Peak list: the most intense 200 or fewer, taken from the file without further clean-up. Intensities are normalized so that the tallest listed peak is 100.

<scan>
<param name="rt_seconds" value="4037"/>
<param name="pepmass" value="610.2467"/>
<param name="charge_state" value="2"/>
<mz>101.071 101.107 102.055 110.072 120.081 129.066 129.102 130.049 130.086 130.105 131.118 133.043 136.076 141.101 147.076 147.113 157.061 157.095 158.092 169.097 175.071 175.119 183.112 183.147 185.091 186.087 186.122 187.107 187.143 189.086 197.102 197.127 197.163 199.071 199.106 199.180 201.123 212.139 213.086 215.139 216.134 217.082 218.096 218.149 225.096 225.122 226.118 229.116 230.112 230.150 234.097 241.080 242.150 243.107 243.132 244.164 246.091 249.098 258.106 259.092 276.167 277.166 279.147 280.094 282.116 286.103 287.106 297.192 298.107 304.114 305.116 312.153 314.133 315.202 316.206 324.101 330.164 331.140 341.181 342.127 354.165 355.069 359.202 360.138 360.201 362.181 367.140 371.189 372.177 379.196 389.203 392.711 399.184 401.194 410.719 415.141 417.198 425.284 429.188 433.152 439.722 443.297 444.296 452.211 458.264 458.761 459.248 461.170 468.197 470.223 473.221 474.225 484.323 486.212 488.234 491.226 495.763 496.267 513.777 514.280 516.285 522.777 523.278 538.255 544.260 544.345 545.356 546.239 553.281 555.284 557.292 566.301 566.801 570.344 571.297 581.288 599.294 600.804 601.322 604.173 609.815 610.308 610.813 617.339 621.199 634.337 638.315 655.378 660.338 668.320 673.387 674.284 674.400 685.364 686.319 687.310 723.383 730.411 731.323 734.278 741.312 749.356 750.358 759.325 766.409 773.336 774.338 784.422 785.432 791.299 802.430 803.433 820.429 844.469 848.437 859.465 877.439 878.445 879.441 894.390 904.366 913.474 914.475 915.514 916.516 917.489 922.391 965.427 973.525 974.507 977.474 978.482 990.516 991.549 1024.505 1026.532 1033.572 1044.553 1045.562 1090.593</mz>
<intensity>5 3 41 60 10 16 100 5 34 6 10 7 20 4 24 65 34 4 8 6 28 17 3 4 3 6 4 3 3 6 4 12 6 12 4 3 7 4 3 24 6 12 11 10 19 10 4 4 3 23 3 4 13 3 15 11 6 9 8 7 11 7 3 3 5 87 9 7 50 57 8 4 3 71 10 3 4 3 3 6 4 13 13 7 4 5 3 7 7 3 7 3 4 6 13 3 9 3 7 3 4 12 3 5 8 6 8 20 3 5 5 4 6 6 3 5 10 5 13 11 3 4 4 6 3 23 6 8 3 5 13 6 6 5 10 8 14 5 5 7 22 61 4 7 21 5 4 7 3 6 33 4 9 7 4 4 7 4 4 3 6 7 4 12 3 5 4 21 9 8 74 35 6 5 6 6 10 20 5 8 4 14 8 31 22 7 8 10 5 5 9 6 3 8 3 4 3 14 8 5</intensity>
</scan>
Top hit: HSGFGLC[+57.0215]YC[+47.9847]K, probability 0.90
Elemental formula: C51H74N14O17S2 | Error: -0.8 ppm | Bond coverage: 8 of 9 | Source protein: Flavin-containing monooxygenase 1 (Fmo1, P50285) | Location: 417-426 | Species: Mus musculus | Measured neutral mass: 1218.479 Da | Stretches of unproven order: H1-S2
Annotation: 147.11 is y1, 298.11 is y2, 461.17 is y3, 621.20 is y4, 734.28 is y5, 791.30 is y6, 225.10 is b2, 282.12 is b3, 429.19 is b4, 486.21 is b5, 599.29 is b6, 759.33 is b7, 922.39 is b8, 129.10 is y1-H2O, 130.09 is y1-NH3, 280.09 is y2-H2O, 604.17 is y4-NH3, 468.20 is b5-H2O, 581.29 is b6-H2O, 741.31 is b7-H2O, 197.10 is a2, 401.19 is a4, 571.30 is a6, 894.39 is a8, 101.11 is K immonium, 110.07 is H immonium, 120.08 is F immonium, 133.04 is C(cam) immonium, 136.08 is Y immonium, 130.11 is y1-H2O isotope

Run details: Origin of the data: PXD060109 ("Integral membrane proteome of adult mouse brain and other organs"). Organism of origin: Mus musculus. Protease used: trypsin.